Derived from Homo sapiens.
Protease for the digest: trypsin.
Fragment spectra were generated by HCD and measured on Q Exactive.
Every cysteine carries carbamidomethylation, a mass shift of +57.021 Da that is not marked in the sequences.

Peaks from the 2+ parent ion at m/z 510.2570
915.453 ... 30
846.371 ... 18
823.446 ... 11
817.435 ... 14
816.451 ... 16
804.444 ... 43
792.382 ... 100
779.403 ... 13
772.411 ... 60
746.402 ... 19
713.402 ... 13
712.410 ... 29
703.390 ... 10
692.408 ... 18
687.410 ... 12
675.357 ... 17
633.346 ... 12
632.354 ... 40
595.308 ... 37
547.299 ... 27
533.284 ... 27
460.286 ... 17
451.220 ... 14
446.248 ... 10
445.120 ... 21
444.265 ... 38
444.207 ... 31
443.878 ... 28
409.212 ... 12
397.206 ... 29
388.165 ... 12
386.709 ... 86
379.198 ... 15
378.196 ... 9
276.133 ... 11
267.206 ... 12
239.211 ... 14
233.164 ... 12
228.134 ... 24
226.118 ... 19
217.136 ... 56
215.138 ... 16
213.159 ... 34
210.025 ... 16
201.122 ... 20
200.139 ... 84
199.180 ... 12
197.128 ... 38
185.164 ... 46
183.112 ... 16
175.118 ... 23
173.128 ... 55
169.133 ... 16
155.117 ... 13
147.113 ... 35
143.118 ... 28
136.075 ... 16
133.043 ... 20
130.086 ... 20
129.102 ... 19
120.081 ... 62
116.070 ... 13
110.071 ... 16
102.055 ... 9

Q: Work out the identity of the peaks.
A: 175.12: y1+ +R | 533.28: y4+ +NLM | 632.35: y5+ +V | 792.38: y6+ +C | 228.13: b2+ +NL | 388.17: b3+ +C | 200.14: a2+ | 133.04: immonium C(cam)

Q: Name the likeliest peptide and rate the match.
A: {"NLCVNLMR": "fairly high, 90%"}

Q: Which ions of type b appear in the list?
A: b2 and b3.

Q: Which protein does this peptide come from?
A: Complement C1q subcomponent subunit B (C1QB, P02746), residues 179 to 186.

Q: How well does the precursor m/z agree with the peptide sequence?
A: Using the theoretical m/z of 510.2599, one obtains an error of -5.6 ppm.